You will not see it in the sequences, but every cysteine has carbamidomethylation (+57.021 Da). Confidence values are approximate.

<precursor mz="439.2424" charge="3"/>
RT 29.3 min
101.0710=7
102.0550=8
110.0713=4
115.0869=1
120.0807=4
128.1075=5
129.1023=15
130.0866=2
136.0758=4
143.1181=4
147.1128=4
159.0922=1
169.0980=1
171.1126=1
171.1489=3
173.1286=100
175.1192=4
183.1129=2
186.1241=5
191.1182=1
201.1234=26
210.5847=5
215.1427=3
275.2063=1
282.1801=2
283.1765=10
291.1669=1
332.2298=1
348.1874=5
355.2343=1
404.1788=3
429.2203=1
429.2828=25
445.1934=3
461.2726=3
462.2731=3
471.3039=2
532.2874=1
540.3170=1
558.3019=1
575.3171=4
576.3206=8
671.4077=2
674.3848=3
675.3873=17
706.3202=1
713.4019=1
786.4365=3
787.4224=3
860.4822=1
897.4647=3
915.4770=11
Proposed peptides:
#1 TVTVEDLEPGKK (confidence 99%)
Formula: C57H98N14O21
Bond coverage: 8 of 11
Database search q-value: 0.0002
Measured neutral mass: 1314.705 Da
Order taken from the database: T1-V2, T3-V4, L7-E8
Matched peaks:
101.0710=7 = unknown
102.0550=8 = Imm-E
110.0713=4 = unknown
115.0869=1 = unknown
120.0807=4 = unknown
128.1075=5 = unknown
129.1023=15 = y1-H2O
130.0866=2 = y1-NH3
136.0758=4 = unknown
143.1181=4 = unknown
147.1128=4 = y1
159.0922=1 = unknown
169.0980=1 = unknown
171.1126=1 = unknown
171.1489=3 = unknown
173.1286=100 = a2
175.1192=4 = unknown
183.1129=2 = b2-H2O
186.1241=5 = internal-GK
191.1182=1 = unknown
201.1234=26 = b2
210.5847=5 = unknown
215.1427=3 = y4(2+)
275.2063=1 = y2
282.1801=2 = unknown
283.1765=10 = internal-PGK
291.1669=1 = unknown
332.2298=1 = y3
348.1874=5 = unknown
355.2343=1 = unknown
404.1788=3 = unknown
429.2203=1 = unknown
429.2828=25 = y4
445.1934=3 = internal-TVED
461.2726=3 = unknown
462.2731=3 = unknown
471.3039=2 = unknown
532.2874=1 = unknown
540.3170=1 = y5-H2O
558.3019=1 = y10(2+)
575.3171=4 = unknown
576.3206=8 = unknown
671.4077=2 = y6
674.3848=3 = unknown
675.3873=17 = unknown
706.3202=1 = unknown
713.4019=1 = unknown
786.4365=3 = y7
787.4224=3 = unknown
860.4822=1 = unknown
897.4647=3 = y8-H2O
915.4770=11 = y8

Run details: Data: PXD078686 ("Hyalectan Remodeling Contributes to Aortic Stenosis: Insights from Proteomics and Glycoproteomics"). Sample origin: Homo sapiens. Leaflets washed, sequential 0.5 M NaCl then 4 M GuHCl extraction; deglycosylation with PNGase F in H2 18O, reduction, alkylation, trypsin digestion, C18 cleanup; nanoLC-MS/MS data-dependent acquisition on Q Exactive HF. Protease for the digest: trypsin. Instrument: Q Exactive HF (fragmentation by HCD).